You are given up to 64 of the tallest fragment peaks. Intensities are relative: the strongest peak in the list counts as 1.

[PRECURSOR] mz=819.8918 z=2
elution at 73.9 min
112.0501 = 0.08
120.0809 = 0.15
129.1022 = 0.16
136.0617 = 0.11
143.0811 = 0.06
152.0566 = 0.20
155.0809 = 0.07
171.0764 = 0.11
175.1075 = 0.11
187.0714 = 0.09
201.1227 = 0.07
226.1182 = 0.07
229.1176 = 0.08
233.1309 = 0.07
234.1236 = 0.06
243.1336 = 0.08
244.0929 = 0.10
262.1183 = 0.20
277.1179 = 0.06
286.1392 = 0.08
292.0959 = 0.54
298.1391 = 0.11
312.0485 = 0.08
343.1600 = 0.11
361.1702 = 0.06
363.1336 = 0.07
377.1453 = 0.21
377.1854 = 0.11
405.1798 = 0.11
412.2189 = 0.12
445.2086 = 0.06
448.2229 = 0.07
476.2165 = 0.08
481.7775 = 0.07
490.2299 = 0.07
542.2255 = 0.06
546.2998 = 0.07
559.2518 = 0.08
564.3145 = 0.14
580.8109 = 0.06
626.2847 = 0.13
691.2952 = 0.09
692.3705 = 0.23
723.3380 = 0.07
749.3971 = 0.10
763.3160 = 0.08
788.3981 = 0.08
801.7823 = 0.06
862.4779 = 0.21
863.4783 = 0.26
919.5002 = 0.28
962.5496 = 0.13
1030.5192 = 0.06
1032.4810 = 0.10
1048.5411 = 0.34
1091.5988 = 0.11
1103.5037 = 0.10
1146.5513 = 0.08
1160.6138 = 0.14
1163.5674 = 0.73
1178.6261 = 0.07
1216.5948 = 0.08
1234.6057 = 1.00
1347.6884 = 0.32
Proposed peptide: SGM(ox)IADEVQQRFEL [firm]
Molecular formula: C69H111N19O25S | Calculated monoisotopic mass: 1637.7719 Da | Intensity explained: 53% | Backbone bonds with an ion: 7 of 13 | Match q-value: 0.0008 | From protein: L-2-hydroxyglutarate dehydrogenase, mitochondrial (L2HGDH, Q9H9P8) | Protein positions: 450-463 | Protein's organism: Homo sapiens
Explained peaks: y4 564.3145; y5 692.3705; y7 919.5002; y8 1048.5411; y9 1163.5674; y10 1234.6057; y11 1347.6884; b3 292.0959; b4 405.1798; b5 476.2165; y2-H2O 243.1336; y4-H2O 546.2998; y9-NH3 1146.5513; y10-H2O 1216.5948; b5-CH4SO 412.2189; a4 377.1854; a5 448.2229; int. AD 187.0714; int. EV-CO 201.1227; int. EV 229.1176; int. FE 277.1179; immonium F 120.0809

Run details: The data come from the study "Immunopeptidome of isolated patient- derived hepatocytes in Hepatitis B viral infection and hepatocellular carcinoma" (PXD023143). Taxonomy: Homo sapiens. Sample details: extract: HLA-I bound peptides (immunoprecipitation). Digestion protocol: none (no protease). Acquisition details: instrument Orbitrap Fusion Lumos, fragmentation HCD.